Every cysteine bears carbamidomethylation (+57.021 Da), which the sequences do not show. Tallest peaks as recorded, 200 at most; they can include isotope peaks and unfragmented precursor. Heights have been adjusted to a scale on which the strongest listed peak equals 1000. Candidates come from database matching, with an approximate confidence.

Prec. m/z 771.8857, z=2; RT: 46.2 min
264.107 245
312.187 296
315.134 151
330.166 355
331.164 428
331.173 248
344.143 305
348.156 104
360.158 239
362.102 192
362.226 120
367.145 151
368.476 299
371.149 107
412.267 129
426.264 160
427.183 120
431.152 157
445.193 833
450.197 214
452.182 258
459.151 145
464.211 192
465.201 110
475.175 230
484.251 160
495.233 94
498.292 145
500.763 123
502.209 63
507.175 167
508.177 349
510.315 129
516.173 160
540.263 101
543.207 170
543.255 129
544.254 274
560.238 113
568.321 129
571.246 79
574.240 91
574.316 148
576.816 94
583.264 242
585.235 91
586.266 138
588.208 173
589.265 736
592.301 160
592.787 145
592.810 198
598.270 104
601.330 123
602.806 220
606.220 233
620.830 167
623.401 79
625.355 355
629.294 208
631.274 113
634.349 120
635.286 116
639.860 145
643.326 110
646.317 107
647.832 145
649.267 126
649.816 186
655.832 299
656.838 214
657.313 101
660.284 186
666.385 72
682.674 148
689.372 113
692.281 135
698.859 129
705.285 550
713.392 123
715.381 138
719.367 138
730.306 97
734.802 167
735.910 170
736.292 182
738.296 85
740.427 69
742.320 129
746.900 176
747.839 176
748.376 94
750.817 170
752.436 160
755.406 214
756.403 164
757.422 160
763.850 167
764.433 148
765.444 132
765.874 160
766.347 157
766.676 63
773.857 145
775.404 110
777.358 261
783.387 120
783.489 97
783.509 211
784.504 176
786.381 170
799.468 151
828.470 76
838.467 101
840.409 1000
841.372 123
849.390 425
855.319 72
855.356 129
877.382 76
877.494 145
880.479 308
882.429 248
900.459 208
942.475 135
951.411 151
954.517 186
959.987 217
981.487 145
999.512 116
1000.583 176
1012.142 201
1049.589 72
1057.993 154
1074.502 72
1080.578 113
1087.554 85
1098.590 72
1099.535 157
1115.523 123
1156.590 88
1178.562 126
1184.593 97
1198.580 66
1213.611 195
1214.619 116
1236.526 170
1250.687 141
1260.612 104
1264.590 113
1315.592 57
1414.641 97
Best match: FADPASPTLVVDPVD
Estimated confidence: favoured
Annotation: 445.193 (y4); 589.265 (b6); 330.166 (y3); 544.254 (y5); 882.429 (b9-H2O); 900.459 (b9); 1213.611 (b12); 954.517 (y9); 427.183 (y4-H2O); 999.512 (b10); 1214.619 (b12 13C); 1080.578 (b11-H2O); 643.326 (y6); 571.246 (b6-H2O); 1098.590 (b11)

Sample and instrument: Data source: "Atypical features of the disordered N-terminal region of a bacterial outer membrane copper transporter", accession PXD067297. Taxonomy: Caulobacter vibrioides NA1000. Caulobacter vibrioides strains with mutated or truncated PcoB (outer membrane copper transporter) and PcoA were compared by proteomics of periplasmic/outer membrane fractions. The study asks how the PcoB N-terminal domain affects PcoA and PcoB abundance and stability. Experimental condition: strain: NA1000; medium: PYE. Enzyme: trypsin. Data were collected on timsTOF Pro.